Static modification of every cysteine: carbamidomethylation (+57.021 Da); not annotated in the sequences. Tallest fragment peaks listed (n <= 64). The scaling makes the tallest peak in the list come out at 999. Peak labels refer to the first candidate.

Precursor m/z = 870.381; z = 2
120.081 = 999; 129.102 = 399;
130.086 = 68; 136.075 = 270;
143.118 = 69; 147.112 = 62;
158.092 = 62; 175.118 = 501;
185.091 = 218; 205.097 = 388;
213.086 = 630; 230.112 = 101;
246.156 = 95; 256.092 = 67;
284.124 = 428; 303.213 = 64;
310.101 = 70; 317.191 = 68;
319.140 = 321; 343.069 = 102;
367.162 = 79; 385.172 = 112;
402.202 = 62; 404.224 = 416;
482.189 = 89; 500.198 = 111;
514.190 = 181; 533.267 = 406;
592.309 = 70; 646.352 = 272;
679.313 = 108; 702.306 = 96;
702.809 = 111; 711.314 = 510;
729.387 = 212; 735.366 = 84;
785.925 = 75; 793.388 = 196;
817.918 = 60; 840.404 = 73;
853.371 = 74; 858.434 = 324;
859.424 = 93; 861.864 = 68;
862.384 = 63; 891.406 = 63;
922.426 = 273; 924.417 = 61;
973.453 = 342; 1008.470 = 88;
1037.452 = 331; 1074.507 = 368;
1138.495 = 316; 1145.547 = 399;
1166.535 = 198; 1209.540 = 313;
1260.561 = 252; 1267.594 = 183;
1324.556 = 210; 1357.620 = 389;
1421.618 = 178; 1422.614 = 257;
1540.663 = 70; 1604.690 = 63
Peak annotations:
ion	m/z
y_1	175.12
y_2	246.16
y_3	317.19
y_4	404.22
y_5	533.27
y_6	646.35
y_7	793.39
y_8	922.43
y_9	1037.45
y_10	1138.50
y_11	1209.54
y_12	1324.56
y_13	1421.62
y_13++	711.31
b_2	205.10
b_3	319.14
y_1-NH3	158.09
y_7-CH4SO	729.39
y_8-CH4SO	858.43
y_9-CH4SO	973.45
y_10-CH4SO	1074.51
y_11-CH4SO	1145.55
y_12-CH4SO	1260.56
y_13-CH4SO	1357.62
y_13-CH4SO++	679.31
y_13-H2O++	702.31
b_5-NH3	514.19
prec-NH3++	861.86
int. PD-CO	185.09
int. PD	213.09
int. SAA	230.11
int. PDA	284.12
int. PDAT	385.17
int. PDATD	500.20
immonium F	120.08
y_13-H2O++ 13C	702.81
y_13 13C	1422.61
Leading candidate: FGNPDATDEM[Oxidation]IESAAR
Probability correct: 0.99
Also possible: none in contention
Modified residues: oxidation on M10
Calculated mass: 1738.7468 Da
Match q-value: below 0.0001

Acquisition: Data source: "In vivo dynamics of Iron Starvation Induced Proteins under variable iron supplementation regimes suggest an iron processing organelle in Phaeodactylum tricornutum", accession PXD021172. The sample was prepared from Phaeodactylum tricornutum. Sample conditions: material: cells. Digest: trypsin. The spectra were recorded on Q Exactive Plus.